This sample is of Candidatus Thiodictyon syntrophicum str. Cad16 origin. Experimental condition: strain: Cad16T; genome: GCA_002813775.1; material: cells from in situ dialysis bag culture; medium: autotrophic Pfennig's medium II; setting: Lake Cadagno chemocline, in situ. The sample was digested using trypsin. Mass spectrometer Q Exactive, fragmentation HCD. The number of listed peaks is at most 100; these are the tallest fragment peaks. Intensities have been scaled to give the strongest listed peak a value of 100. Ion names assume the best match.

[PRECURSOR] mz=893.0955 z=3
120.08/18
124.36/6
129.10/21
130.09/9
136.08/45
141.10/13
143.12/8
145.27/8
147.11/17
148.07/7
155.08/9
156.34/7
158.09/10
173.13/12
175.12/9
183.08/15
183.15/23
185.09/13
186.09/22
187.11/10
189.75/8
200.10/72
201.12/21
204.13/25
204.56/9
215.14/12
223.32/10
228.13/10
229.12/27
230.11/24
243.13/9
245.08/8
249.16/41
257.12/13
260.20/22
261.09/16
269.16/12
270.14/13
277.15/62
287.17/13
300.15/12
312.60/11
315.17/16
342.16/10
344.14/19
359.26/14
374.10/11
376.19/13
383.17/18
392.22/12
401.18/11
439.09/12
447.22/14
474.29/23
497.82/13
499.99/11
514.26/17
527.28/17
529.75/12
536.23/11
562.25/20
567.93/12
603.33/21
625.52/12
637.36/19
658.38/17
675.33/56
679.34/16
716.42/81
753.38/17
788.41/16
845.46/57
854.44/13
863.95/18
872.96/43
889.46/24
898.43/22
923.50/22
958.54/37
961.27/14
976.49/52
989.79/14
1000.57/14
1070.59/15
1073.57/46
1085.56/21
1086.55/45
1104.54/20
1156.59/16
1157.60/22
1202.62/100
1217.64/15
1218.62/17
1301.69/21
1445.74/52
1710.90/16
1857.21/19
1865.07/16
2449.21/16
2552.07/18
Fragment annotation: 147.11 is y1 +K | 260.20 is y2 +L | 359.26 is y3 +V | 474.29 is y4 +D | 603.33 is y5 +E | 716.42 is y6 +L | 845.46 is y7 +E | 958.54 is y8 +L | 1073.57 is y9 +D | 1202.62 is y10 +E | 1301.69 is y11 +V | 1445.74 is y13 +GS | 200.10 is b2 +AQ | 401.18 is b4 +NS | 514.26 is b5 +I | 129.10 is y1-H2O | 130.09 is y1-NH3 | 183.08 is b2-NH3 | 383.17 is b4-H2O | 257.12 is int AAN | 315.17 is int NSI | 344.14 is int VED
Best match: AQNSIMEMAANAGSVEDLELEDVLK, 99%
Mods: none; Elemental formula: C111H185N29O43S2; Monoisotopic mass: 2676.2622 Da; Intensity explained: 34%; Bonds covered: 15 of 24; Measured neutral mass: 2676.265 Da; Order not fixed by the main ion series: A1-Q2, N3-S4, M6-A12, G13-S14